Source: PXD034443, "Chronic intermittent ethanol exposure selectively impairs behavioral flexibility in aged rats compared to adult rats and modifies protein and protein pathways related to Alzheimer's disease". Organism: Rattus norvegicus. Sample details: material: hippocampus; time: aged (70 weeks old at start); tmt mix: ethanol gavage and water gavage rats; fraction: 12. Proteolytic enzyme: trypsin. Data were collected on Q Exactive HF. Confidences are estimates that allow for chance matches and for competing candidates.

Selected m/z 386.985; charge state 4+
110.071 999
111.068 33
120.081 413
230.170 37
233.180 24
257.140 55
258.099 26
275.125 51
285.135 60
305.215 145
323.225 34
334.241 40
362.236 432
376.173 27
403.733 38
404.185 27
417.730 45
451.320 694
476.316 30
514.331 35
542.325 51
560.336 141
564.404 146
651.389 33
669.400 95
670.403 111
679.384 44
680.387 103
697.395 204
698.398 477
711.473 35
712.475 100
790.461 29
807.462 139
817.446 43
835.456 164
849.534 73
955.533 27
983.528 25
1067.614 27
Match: [TMTpro]-GPTHHFIK[TMTpro]
Confidence: confident
Mods: a TMTpro tag on the N-terminus and a TMTpro tag on K8; Molecular formula: C60[13C]14H115N15[15N]4O16; Theoretical neutral mass: 1543.9120 Da; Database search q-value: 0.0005; Neutral mass: 1543.911 Da; Stretches of unproven order: P2-T3
Peak assignments: 451.320 [y1]; 564.404 [y2]; 711.473 [y3]; 362.236 [b1]; 560.336 [b3]; 697.395 [b4]; 417.730 [b5++]; 542.325 [b3-H2O]; 679.384 [b4-H2O]; 334.241 [a1]; 669.400 [a4]; 257.140 [int HF-CO]; 275.125 [int HH]; 285.135 [int HF]; 376.173 [int THH]; 110.071 [imm. H]; 120.081 [imm. F]; 305.215 [cleaved tag]